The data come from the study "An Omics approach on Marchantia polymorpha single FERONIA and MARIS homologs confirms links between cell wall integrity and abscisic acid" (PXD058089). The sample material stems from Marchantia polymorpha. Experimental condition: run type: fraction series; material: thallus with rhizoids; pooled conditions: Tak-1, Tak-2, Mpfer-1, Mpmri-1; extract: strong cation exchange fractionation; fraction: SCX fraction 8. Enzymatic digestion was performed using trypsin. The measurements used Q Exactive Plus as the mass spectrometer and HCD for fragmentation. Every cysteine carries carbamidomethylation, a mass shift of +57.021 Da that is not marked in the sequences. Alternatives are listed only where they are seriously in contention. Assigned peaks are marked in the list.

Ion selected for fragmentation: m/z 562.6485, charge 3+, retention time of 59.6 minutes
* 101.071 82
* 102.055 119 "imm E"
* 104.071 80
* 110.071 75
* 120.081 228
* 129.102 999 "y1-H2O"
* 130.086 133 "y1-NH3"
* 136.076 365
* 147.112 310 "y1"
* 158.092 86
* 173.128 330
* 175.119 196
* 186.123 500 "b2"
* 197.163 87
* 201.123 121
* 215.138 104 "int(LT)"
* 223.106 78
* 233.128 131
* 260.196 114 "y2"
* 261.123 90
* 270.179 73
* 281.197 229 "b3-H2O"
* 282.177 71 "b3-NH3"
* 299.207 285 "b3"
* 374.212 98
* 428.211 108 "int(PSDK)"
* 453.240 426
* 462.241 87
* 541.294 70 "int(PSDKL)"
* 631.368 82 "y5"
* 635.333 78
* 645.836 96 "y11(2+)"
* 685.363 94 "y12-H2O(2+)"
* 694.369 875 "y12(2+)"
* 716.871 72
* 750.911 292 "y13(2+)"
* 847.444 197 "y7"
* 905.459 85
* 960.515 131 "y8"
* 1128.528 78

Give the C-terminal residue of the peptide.
Lysine, symbol K.

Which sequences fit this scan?
GKLPSDKLTDEELLK
ID confidence: 0.99

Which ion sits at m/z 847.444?
What appears at m/z 847.444 is y7, namely the last 7 residues (TDEELLK), charge 1+.